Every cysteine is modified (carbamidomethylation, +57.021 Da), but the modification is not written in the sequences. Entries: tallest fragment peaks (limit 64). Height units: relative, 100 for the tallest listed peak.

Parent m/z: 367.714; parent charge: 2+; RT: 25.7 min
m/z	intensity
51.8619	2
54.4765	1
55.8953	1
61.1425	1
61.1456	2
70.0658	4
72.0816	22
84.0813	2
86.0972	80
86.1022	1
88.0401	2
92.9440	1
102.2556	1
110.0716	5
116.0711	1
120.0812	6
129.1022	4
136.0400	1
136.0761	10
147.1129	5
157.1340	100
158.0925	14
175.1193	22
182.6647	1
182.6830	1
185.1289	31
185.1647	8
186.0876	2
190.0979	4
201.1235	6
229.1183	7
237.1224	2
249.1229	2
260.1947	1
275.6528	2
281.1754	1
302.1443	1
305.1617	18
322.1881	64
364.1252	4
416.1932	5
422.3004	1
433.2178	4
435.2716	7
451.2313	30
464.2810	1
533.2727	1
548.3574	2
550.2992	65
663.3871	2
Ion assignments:
ion	m/z
y1	147.1129
y5	550.2992
y5(2+)	275.6528
y6	663.3871
b2	185.1289
y1-H2O	129.1022
y2-NH3	201.1235
y5-NH3	533.2727
a2	157.1340
K-NH3 immonium	84.0813
L/I immonium	86.0972
F immonium	120.0812
Interpretation: AIQFGAK, probability 60%
Observed mass: 733.413 Da

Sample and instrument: This sample is of Verticillium dahliae JR2 origin. Mycelium grown 72 h in potato dextrose medium; lysate GFP-Trap pull-down, glycine elution, chloroform-methanol precipitation, RapiGest, trypsin digestion, StageTip cleanup; nanoLC on PepMap C18 50 cm column, Q Exactive HF, HCD, label-free quantification. Recorded for this sample: strain: JR2; material: vegetative mycelium; medium: potato dextrose medium; time: 72 h growth; extract: GFP-Trap affinity pull-down eluate. Digest: trypsin. Instrument: Q Exactive HF (fragmentation by HCD).